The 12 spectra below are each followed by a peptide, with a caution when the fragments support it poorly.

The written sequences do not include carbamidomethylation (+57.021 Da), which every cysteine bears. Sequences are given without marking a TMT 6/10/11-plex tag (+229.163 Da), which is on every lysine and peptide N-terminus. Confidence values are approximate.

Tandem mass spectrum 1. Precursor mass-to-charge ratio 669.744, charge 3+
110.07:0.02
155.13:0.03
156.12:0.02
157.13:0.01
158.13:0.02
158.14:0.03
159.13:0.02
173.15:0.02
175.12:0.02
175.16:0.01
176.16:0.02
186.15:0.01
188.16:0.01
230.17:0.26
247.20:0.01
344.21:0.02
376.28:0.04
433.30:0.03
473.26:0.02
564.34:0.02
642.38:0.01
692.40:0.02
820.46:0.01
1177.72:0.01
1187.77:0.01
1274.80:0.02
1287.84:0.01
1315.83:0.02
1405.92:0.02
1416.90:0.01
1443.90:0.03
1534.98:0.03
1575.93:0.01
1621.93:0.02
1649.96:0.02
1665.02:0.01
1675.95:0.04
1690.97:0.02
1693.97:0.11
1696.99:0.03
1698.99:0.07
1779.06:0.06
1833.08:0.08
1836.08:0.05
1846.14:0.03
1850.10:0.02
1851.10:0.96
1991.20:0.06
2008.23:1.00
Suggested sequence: NEKKQQMGK - 0.90
Marked peaks: y1 (376.28), y2 (433.30), y3 (564.34), y4 (692.40), y5 (820.46), y6 (1177.72), y7 (1534.98), b1 (344.21), b2 (473.26), b4 (1187.77), b5 (1315.83), b6 (1443.90), a5 (1287.84), tag ion (230.17)

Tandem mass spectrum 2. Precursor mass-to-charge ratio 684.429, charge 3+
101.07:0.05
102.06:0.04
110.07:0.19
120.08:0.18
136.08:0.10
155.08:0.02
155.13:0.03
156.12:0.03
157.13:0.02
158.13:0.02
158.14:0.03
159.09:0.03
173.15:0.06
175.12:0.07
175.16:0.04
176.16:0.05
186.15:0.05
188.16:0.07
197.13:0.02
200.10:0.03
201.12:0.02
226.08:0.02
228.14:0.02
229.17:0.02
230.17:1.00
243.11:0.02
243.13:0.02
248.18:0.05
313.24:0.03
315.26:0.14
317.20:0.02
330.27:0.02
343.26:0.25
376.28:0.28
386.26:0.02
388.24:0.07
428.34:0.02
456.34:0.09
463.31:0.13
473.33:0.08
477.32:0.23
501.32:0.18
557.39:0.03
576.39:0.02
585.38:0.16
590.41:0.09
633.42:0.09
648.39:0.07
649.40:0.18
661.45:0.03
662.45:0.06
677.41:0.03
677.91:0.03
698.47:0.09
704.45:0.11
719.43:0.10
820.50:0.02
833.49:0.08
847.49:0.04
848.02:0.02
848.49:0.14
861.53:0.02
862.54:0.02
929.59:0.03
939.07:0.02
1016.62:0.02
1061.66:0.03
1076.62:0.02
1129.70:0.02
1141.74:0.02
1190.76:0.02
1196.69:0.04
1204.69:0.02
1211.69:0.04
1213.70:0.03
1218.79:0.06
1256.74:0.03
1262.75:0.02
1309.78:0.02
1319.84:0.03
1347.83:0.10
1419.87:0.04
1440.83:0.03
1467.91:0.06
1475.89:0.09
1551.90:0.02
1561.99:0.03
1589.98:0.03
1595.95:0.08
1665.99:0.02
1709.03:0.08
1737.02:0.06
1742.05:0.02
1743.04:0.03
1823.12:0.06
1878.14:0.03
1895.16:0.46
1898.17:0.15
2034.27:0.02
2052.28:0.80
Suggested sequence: LIELYKEAGISK - 0.99
Marked peaks: y1 (376.28), y2 (463.31), y3 (576.39), y4 (633.42), y5 (704.45), y6 (833.49), y7 (1190.76), y8(2+) (677.41), y10 (1595.95), y11 (1709.03), b1 (343.26), b2 (456.34), b3 (585.38), b4 (698.47), b5 (861.53), b6 (1218.79), b7 (1347.83), b9 (1475.89), a1 (315.26), a2 (428.34), a3 (557.39), a7 (1319.84), Imm-E (102.06), Imm-Y (136.08), tag ion (230.17), y8(2+) isotope (677.91), b5 isotope (862.54)

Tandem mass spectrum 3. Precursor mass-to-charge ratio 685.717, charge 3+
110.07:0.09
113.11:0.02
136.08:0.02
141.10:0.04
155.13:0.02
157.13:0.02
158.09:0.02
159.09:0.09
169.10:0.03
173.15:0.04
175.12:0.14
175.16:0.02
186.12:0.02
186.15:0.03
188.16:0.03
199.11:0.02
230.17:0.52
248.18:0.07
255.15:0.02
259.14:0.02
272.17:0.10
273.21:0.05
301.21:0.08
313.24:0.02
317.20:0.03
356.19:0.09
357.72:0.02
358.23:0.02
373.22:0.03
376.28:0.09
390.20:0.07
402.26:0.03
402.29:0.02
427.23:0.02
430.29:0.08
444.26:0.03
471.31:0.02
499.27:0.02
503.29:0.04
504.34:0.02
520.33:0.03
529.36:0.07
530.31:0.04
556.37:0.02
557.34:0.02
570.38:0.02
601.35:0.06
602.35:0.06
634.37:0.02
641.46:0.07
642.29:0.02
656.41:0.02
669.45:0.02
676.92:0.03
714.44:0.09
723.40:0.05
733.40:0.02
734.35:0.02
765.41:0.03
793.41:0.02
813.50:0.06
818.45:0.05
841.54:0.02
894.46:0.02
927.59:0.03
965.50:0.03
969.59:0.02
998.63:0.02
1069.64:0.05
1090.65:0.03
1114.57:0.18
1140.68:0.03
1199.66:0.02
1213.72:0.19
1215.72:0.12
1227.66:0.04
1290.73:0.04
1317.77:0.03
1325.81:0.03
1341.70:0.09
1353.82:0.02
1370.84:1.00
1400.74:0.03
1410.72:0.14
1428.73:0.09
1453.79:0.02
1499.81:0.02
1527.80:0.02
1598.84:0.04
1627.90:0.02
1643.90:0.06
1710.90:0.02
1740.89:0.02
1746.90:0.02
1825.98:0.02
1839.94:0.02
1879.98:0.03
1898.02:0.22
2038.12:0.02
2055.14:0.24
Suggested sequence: CLVMKAEMNGSK - 0.90
Marked peaks: y1 (376.28), y3 (520.33), y4 (634.37), y5 (765.41), y6 (894.46), y7 (965.50), y9 (1453.79), b1 (390.20), b2 (503.29), b3 (602.35), b4 (733.40), b5 (1090.65), b7 (1290.73), precursor (2055.14), tag ion (230.17)

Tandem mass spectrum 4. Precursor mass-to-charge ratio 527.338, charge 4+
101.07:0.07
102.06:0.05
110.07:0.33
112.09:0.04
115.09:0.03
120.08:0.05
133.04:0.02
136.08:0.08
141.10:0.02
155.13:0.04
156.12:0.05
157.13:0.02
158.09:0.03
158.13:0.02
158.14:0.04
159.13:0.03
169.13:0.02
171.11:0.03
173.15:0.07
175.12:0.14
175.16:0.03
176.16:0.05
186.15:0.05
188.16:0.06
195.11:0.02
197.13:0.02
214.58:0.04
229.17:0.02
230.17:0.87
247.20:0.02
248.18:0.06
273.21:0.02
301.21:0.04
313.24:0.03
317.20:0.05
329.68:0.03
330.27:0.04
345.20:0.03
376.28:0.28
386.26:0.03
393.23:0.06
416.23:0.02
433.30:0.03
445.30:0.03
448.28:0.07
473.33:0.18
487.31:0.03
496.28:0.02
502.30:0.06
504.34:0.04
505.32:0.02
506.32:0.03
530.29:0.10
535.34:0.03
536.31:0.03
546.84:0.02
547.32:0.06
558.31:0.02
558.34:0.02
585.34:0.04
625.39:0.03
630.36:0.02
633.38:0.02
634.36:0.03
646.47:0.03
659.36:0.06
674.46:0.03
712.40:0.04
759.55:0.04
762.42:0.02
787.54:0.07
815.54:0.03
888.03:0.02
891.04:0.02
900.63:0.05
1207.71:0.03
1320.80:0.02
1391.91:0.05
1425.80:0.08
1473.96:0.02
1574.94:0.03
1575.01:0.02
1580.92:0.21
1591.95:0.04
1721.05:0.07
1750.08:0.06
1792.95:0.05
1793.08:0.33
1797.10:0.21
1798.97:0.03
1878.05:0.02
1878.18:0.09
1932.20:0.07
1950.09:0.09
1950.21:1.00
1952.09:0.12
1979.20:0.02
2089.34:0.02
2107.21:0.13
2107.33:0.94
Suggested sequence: SKILSKEEQK - 0.90
Marked peaks: y1 (376.28), y2 (504.34), y3 (633.38), y4 (762.42), b1 (317.20), b2 (674.46), b3 (787.54), b4 (900.63), b7 (1473.96), y2-NH3 (487.31), a2 (646.47), a3 (759.55), Imm-Q (101.07), Imm-E (102.06), tag ion (230.17)

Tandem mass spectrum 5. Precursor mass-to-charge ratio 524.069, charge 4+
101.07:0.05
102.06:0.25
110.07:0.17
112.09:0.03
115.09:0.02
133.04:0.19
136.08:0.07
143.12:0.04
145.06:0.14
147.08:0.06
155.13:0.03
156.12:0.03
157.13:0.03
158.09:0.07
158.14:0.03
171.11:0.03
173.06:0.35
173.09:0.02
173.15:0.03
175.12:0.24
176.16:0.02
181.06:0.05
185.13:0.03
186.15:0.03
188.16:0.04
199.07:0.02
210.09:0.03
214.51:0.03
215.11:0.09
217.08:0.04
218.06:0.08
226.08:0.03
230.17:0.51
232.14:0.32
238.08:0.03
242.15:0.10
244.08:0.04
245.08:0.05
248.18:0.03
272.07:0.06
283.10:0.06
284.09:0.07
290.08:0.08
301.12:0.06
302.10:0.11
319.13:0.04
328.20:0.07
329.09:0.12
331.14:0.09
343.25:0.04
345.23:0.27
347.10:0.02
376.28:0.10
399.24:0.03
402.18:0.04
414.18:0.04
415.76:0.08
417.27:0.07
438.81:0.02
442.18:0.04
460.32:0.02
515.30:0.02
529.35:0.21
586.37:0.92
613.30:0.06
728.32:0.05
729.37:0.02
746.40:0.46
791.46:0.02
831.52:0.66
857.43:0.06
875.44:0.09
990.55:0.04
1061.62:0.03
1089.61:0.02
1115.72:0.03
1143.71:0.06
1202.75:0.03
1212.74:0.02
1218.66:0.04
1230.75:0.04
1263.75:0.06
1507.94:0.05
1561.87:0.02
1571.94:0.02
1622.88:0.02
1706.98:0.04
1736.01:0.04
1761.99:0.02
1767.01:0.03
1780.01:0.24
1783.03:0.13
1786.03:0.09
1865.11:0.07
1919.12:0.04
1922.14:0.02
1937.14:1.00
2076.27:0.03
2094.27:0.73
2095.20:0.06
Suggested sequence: GAKDCVEAAKK - 0.90
Marked peaks: y1 (376.28), y7 (1263.75), b4(2+) (415.76), b5 (990.55), b6 (1089.61), b7 (1218.66), a6 (1061.62), Imm-E (102.06), Imm-C(cam) (133.04), tag ion (230.17)

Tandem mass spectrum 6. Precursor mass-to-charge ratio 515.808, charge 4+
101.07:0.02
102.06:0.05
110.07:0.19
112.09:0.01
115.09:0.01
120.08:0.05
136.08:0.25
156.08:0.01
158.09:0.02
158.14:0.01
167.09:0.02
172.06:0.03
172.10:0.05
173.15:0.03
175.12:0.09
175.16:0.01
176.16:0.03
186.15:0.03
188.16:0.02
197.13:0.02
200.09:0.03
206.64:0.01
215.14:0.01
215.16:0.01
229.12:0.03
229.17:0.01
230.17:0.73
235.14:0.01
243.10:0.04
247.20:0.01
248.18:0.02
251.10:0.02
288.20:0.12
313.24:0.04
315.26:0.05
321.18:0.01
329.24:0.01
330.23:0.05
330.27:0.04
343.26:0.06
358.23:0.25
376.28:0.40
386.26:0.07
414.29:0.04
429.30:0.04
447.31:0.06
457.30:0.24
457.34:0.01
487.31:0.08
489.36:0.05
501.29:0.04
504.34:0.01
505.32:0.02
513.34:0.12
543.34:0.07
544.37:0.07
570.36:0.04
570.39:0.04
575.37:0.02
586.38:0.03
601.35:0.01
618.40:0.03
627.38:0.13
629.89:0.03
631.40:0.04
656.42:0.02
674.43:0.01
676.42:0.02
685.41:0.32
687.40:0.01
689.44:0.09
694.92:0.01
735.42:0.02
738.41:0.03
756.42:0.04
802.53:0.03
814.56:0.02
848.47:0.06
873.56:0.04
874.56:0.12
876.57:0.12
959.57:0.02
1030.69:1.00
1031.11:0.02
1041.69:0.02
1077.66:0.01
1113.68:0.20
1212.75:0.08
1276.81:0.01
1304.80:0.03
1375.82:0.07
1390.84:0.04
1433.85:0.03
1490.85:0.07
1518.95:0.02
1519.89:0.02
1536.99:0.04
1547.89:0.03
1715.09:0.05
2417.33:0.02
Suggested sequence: QVLDYVKEGGHK - 0.99
Marked peaks: y1 (376.28), y2 (513.34), y3 (570.36), y4 (627.38), y5 (756.42), y6 (1113.68), y7 (1212.75), y8 (1375.82), b1 (358.23), b2 (457.30), b3 (570.39), b4 (685.41), b5 (848.47), b7 (1304.80), b8 (1433.85), b10 (1547.89), y5-H2O (738.41), a1 (330.23), a2 (429.30), a7 (1276.81), a10 (1519.89), int(VKE) (586.38), int(KEGG) (601.35), int(DYVK) (735.42), Imm-Q (101.07), Imm-E (102.06), Imm-H (110.07), Imm-Y (136.08), tag ion (230.17)

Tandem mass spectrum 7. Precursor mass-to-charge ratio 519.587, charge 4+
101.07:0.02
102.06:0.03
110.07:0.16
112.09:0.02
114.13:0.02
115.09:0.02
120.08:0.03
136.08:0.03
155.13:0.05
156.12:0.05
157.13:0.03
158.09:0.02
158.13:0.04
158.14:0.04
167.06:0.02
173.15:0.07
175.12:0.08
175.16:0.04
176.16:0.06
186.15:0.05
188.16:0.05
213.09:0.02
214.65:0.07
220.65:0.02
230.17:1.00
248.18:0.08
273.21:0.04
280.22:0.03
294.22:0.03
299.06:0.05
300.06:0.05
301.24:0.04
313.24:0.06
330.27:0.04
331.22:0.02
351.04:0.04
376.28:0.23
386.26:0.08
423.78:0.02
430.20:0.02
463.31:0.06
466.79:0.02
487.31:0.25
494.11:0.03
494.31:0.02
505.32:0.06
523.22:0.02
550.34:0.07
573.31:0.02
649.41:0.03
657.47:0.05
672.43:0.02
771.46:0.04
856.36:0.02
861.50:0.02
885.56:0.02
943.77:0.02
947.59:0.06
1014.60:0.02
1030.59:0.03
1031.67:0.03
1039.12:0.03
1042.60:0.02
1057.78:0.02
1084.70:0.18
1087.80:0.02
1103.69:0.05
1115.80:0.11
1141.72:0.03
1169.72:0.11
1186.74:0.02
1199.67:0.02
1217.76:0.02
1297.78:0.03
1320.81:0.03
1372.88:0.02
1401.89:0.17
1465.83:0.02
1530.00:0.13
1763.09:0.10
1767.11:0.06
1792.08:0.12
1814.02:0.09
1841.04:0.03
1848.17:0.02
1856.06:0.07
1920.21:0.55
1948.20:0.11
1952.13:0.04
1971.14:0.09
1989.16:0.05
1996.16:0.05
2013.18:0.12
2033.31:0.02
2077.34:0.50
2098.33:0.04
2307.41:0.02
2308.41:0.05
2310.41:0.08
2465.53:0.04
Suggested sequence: unassigned

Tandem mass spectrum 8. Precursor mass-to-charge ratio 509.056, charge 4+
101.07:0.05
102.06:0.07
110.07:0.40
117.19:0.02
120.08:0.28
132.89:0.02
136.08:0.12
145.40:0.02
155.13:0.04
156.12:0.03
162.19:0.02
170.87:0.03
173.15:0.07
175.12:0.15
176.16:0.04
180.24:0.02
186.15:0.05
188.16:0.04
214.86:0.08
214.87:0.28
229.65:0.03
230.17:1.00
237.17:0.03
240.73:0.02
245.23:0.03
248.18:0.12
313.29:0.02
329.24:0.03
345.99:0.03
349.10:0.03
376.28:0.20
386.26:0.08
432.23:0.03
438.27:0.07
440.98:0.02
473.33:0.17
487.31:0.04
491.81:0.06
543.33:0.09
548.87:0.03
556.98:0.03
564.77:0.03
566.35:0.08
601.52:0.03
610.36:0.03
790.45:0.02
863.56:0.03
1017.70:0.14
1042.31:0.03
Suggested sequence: VSPRPSPTQQPRPK - 0.55 or something else - 0.45
Marked peaks: y1 (376.28), y2 (473.33), y2(2+) (237.17), b1 (329.24), Imm-Q (101.07), tag ion (230.17)

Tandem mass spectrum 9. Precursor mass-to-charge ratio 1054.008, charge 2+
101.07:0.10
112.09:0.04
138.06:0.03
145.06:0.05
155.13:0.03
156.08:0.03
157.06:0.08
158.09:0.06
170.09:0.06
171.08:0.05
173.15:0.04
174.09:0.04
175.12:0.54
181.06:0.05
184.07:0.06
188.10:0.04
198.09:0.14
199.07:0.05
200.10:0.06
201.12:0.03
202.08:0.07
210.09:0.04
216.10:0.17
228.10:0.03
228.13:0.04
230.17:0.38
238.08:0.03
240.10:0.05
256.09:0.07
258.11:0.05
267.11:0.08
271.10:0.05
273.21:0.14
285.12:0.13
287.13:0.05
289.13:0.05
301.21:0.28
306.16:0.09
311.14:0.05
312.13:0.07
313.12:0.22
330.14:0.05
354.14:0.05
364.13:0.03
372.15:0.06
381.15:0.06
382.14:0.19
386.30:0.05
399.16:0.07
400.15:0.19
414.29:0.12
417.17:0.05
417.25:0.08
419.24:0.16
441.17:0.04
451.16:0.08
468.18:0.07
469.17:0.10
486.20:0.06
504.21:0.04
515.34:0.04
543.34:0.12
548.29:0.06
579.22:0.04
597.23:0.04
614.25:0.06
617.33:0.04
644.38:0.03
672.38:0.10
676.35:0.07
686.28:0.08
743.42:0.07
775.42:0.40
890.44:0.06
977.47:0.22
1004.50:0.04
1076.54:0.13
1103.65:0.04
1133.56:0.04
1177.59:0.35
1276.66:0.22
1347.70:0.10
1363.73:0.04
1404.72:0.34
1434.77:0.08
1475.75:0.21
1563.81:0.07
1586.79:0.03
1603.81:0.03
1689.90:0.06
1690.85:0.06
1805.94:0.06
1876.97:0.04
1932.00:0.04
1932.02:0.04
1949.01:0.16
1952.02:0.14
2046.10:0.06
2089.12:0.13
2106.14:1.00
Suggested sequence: not identified

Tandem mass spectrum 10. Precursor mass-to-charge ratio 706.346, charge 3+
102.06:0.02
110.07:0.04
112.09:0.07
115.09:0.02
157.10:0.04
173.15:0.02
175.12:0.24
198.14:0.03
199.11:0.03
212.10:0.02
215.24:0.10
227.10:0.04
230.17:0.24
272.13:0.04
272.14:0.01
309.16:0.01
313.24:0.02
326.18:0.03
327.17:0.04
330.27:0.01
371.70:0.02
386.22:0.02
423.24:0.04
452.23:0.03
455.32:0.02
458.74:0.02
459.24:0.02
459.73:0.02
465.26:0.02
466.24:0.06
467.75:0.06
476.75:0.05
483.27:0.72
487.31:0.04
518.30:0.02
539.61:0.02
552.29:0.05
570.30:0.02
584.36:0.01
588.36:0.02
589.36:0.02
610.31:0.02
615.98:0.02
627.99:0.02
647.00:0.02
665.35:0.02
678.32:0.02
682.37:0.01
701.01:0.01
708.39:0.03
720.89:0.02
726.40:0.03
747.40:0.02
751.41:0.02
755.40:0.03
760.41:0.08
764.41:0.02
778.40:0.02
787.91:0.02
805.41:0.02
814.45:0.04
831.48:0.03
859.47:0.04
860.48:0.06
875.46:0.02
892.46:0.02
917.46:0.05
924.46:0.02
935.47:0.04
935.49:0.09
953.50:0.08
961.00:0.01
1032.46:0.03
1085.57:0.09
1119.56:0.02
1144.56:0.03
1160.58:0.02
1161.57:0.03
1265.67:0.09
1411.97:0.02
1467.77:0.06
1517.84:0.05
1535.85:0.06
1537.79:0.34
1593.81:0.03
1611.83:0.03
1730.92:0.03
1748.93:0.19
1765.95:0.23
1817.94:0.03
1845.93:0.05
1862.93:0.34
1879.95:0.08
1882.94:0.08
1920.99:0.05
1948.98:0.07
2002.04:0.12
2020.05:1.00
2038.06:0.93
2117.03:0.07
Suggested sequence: not identified

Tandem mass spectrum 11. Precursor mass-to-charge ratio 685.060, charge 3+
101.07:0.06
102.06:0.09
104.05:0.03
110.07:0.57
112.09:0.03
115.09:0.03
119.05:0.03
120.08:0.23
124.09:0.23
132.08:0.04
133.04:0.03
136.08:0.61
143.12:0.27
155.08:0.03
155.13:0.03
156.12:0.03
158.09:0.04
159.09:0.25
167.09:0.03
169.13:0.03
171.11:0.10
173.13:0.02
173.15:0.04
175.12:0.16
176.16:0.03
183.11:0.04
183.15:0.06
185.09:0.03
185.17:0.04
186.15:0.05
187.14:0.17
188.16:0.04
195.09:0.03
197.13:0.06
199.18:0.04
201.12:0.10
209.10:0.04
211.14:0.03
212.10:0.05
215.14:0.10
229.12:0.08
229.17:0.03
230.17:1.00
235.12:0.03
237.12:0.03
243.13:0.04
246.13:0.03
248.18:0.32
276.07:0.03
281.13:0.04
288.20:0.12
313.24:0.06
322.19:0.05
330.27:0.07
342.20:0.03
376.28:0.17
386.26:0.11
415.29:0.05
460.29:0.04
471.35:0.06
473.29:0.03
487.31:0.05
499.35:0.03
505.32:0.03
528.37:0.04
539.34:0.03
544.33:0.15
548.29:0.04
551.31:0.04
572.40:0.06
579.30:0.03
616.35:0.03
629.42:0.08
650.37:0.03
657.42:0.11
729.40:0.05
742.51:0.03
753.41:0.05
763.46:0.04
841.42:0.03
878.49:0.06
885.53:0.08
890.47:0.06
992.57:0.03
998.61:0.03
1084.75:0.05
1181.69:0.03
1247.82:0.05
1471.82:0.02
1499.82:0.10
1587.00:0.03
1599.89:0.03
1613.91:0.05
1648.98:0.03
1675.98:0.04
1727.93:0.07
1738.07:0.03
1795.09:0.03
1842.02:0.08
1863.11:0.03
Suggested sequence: unknown

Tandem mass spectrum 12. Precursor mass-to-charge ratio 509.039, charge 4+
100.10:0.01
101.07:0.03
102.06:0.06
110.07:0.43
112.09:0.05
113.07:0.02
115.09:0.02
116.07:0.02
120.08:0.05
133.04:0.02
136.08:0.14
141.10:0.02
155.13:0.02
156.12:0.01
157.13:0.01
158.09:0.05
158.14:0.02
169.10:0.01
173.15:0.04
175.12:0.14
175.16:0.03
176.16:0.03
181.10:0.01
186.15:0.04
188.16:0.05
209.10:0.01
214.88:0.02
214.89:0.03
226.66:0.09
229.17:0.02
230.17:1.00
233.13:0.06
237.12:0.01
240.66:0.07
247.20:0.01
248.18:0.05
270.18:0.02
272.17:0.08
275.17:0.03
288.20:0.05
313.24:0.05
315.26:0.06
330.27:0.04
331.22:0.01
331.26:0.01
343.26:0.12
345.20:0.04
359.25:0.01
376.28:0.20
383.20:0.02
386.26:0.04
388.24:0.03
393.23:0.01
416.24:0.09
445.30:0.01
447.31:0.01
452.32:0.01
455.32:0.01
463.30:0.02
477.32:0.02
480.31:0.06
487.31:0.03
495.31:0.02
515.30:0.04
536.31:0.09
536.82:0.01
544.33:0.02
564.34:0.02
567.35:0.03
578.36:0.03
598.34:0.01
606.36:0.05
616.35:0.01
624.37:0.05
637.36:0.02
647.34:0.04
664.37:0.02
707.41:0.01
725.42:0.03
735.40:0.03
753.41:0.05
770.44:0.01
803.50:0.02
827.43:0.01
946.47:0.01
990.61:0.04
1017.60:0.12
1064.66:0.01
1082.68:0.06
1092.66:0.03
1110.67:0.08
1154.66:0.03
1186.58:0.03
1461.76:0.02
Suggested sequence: not identified

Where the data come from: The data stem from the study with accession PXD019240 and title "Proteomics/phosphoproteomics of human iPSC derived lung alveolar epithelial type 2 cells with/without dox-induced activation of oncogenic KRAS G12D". The analysed material came from Homo sapiens. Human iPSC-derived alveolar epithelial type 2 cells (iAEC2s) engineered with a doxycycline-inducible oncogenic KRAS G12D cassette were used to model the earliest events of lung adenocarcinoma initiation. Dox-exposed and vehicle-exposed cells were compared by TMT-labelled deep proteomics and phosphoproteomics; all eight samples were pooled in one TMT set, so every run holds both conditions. Protease used: trypsin. Mass spectrometer: Q Exactive HF-X. Fragment peaks have been charge-reduced to 1+ wherever their charge could be determined.